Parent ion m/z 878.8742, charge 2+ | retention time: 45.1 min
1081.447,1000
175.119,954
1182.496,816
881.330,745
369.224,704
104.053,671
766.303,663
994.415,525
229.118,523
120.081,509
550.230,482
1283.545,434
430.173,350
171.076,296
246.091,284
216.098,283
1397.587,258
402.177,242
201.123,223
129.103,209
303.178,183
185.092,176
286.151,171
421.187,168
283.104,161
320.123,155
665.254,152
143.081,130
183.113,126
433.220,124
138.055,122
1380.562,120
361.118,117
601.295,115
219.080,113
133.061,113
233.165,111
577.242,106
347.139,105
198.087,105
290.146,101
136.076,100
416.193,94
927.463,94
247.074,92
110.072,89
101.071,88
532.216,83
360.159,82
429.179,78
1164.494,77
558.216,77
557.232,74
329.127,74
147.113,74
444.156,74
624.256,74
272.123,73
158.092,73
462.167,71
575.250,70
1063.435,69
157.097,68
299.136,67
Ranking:
  LDMNTTSLDTDEMDR | confident, 99%
Modified residues: none; Molecular formula: C68H113N19O31S2; Mass error: +2.7 ppm; Matched intensity: 65%; Backbone bonds with an ion: 13 of 14; Protein: Caper, isoform A (Caper, Q9VM49); Precursor neutral mass: 1755.734 Da; Order taken from the database: L1-D2
Explained peaks: 175.119 y1+ | 290.146 y2+ | 421.187 y3+ | 550.230 y4+ | 665.254 y5+ | 766.303 y6+ | 881.330 y7+ | 994.415 y8+ | 1081.447 y9+ | 1182.496 y10+ | 1283.545 y11+ | 1397.587 y12+ | 229.118 b2+ | 360.159 b3+ | 575.250 b5+ | 158.092 y1-NH3+ | 532.216 y4-H2O+ | 1063.435 y9-H2O+ | 1164.494 y10-H2O+ | 1380.562 y12-NH3+ | 201.123 a2+ | 198.087 internal NT-H2O | 216.098 internal NT | 219.080 internal DM-CO | 246.091 internal MN | 247.074 internal DM | 329.127 internal MNT-H2O | 347.139 internal MNT | 361.118 internal DMN | 462.167 internal DMNT | 104.053 imm. M

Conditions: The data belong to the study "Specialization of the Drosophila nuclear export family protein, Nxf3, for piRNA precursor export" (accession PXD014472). The sample was prepared from Drosophila melanogaster. Recorded for this sample: strain: w1118; material: ovary; genotype: wild type (control); time: 3-5 days old; treatment: Nxf3 immunoprecipitation; extract: anti-Nxf3 immunoprecipitate, on-bead trypsin digest. Peptides were produced with trypsin as the protease. Mass spectrometer Q Exactive HF, fragmentation HCD.